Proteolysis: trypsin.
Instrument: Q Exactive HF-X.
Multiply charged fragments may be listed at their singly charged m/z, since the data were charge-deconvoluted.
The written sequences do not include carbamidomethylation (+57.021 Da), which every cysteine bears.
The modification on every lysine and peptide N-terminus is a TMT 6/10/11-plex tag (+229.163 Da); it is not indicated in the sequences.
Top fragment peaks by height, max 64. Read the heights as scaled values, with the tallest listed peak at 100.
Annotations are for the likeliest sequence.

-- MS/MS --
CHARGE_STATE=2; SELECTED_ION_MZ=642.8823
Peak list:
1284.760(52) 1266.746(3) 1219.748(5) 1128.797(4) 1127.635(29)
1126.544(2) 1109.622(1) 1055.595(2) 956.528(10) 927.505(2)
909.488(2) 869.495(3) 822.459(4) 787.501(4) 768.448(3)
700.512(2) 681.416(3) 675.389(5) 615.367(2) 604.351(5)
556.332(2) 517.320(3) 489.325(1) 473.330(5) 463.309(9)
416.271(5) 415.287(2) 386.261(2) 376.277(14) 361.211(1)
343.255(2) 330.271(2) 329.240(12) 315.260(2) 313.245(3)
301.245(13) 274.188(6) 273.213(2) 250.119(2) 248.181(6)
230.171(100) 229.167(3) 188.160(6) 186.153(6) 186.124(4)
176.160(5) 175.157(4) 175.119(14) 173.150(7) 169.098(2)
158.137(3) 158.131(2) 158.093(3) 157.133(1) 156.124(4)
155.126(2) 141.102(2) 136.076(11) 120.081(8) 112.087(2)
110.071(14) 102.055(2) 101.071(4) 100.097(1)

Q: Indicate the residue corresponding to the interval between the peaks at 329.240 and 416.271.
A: The spacing of 87.031 matches serine (S), whose residue mass is 87.032.

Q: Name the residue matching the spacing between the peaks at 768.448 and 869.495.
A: Spacing 101.047 -> threonine (T), residue mass 101.048.

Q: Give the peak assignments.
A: y1 376.277, y2 463.309, y4 681.416, y5 768.448, y6 869.495, y7 956.528, b1 329.240, b2 416.271, b3 517.320, b4 604.351, b5 675.389, b6 822.459, b7 909.488, a1 301.245, a3 489.325, p 1284.760, immonium F 120.081, intact tag 230.171

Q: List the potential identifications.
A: VSTSAFSK
Estimated confidence: near certain

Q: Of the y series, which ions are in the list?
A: y1, y2, y4, y5, y6 and y7.